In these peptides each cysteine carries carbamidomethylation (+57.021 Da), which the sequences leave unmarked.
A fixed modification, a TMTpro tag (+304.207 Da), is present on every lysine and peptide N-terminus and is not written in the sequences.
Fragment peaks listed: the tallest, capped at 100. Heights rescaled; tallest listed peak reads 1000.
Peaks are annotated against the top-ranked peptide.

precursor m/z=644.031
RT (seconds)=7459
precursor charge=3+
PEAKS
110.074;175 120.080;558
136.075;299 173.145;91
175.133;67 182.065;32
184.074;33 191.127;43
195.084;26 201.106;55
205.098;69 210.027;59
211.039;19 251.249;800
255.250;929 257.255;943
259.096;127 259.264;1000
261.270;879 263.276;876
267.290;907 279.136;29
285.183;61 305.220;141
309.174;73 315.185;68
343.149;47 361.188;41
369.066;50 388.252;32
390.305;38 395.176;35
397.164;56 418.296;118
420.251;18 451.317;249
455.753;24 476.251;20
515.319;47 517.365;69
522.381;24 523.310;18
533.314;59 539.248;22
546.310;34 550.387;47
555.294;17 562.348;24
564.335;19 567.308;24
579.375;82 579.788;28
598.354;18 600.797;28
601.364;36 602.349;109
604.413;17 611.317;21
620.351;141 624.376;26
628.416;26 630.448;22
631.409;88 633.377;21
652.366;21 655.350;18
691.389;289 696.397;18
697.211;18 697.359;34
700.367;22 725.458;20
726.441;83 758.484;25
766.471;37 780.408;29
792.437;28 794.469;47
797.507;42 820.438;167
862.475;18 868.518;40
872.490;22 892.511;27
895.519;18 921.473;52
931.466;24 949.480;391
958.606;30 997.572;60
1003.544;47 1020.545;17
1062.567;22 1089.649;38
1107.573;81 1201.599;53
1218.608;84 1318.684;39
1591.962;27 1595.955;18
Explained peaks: 451.317: y1, 579.375: y2, 726.441: y3, 868.518: y5, 533.314: b2, 620.351: b3, 691.389: b4, 820.438: b5, 949.480: b6, 1062.567: b7, 562.348: y2-17, 515.319: b2-18, 602.349: b3-18, 931.466: b6-18, 792.437: a5, 921.473: a6, 120.080: immonium F
Peptide call: DLSAEELAAFQK
P(correct): 0.98
Formula: C74[13C]14H142N16[15N]4O27
Monoisotopic mass: 1929.0704 Da
Explained intensity: 19%
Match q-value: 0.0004
From protein: Large ribosomal subunit protein uL11m (Mrpl11, G3I2H2)
Residues: 158-169
Organism: Cricetulus griseus
Precursor neutral mass: 1929.071 Da
Order not fixed by the main ion series: D1-L2

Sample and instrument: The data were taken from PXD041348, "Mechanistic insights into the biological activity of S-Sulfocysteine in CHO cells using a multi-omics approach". The sample analysed here came from Cricetulus griseus. Sample details: run type: fraction series; strain: CHO-K1 GS; material: cells; extract: tryptic peptides, high pH reversed-phase fraction; fraction: fraction 3. The proteins had been digested by trypsin. Which instrument? timsTOF Pro.